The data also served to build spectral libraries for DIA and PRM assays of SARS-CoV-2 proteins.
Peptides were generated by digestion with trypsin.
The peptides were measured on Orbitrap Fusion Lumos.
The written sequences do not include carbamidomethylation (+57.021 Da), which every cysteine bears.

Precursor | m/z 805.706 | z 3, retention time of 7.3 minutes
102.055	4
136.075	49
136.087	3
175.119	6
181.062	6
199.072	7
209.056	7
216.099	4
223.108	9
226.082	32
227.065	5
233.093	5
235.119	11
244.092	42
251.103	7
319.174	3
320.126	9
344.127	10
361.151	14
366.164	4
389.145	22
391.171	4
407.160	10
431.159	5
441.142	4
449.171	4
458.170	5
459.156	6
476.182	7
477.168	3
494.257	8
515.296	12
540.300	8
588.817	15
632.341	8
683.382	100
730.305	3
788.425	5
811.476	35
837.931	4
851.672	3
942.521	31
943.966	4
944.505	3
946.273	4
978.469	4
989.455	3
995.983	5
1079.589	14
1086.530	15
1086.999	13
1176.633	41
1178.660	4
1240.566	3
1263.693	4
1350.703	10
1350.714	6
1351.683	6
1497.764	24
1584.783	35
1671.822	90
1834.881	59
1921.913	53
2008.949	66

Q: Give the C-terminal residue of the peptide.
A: R = arginine.

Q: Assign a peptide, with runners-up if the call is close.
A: {"ENYSSYSSFSSPHMKPAPVGSR": "confident"}

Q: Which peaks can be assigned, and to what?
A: 102.055 a1, 136.075 immonium Y, 175.119 y1, 216.099 a2, 223.108 YS-CO internal, 226.082 b2-H2O, 227.065 b2-NH3, 233.093 YS-H2O internal, 235.119 PH internal, 244.092 b2, 251.103 YS internal, 319.174 y3, 389.145 b3-H2O, 407.160 b3, 476.182 b4-H2O, 477.168 b4-NH3, 494.257 PHMK internal, 515.296 y5, 540.300 y10^2+, 588.817 y11^2+, 632.341 y12^2+, 683.382 y7, 811.476 y8, 942.521 y9, 995.983 y19-H2O^2+, 1079.589 y10, 1086.530 y20^2+, 1176.633 y11, 1350.703 y13, 1497.764 y14, 1584.783 y15, 1671.822 y16, 1834.881 y17, 1921.913 y18, 2008.949 y19

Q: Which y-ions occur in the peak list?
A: y1, y3, y5, y7, y8, y9, y10, y11, y12, y13, y14, y15, y16, y17, y18, y19 and y20.

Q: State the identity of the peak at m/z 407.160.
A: Ion: b3. m/z: 407.160. Corresponds to the first 3 residues (ENY), charge 1+.

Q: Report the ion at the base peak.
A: That peak, m/z 683.382, is y7: the last 7 residues (PAPVGSR), charge 1+.

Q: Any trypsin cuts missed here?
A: No.